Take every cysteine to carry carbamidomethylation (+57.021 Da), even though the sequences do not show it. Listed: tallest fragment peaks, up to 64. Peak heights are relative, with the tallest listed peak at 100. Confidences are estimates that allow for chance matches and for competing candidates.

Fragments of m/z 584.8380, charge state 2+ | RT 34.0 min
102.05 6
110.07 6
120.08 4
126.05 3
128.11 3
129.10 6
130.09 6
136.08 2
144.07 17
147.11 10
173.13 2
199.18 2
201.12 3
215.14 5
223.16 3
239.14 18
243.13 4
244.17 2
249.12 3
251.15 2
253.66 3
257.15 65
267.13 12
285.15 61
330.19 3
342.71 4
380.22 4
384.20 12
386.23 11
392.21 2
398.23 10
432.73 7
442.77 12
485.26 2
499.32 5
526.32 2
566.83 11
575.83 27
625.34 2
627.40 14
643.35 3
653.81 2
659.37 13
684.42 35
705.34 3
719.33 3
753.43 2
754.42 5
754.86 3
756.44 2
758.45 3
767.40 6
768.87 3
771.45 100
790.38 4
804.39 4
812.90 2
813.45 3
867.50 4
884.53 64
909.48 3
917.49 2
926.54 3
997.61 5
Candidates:
1) [Acetyl]-ELLSGPNRLK (99%)
PTMs: acetylation on the N-terminus
Monoisotopic mass: 1167.6612 Da
Matched intensity: 76%
Cleavages seen: 7 of 9
Protein's organism: Homo sapiens
Marked peaks: 102.05 E immonium | 129.10 y1-H2O | 130.09 y1-NH3 | 144.07 a1 | 147.11 y1 | 173.13 internal LS-CO | 201.12 internal LS | 257.15 a2 | 267.13 b2-H2O | 285.15 b2 | 342.71 y6^2 | 380.22 b3-H2O | 386.23 y7^2 | 398.23 b3 | 442.77 y8^2 | 485.26 b4 | 499.32 y9^2 | 575.83 precursor-H2O^2 | 627.40 y5 | 684.42 y6 | 753.43 y7-H2O | 754.42 y7-NH3 | 771.45 y7 | 867.50 y8-NH3 | 884.53 y8 | 909.48 b8 | 997.61 y9

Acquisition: Sample source (organism): Homo sapiens. Enzymatic digestion was performed using trypsin. Fragmented using HCD.